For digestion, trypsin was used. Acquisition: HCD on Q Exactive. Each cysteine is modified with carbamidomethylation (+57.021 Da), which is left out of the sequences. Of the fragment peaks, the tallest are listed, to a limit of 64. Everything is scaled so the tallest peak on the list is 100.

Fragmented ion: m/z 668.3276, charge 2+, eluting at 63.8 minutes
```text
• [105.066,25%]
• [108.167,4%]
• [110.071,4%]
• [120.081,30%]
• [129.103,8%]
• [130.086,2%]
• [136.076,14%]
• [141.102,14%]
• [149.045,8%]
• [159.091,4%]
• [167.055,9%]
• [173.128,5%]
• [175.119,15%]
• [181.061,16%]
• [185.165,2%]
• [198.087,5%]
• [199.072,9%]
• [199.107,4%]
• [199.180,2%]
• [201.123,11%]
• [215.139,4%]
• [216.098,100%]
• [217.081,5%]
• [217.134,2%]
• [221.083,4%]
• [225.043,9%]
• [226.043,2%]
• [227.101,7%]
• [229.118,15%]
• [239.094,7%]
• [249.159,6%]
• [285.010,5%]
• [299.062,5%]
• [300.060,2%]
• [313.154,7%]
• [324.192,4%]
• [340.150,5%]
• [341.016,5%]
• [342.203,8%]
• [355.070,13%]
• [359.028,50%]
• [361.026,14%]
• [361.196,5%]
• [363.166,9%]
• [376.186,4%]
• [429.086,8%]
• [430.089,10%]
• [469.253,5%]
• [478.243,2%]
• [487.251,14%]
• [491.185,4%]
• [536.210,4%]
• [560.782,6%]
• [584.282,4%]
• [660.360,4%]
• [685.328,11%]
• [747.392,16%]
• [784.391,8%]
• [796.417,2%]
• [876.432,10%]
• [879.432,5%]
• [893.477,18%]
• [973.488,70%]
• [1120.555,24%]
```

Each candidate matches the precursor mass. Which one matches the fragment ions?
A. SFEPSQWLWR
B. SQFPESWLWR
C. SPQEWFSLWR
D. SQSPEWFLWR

B = SQFPESWLWR.

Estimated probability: 99%
Fragment ions: immonium F at 120.08; immonium W at 159.09; y1 at 175.12; b2-H2O at 198.09; b2-NH3 at 199.07; PE-CO internal at 199.11; b2 at 216.10; ES internal at 217.08; PE internal at 227.10; y2 at 361.20; b3 at 363.17; y7-H2O++ at 478.24; y7++ at 487.25; y8++ at 560.78; y4 at 660.36; y5 at 747.39; y6 at 876.43; y7 at 973.49; y8 at 1120.56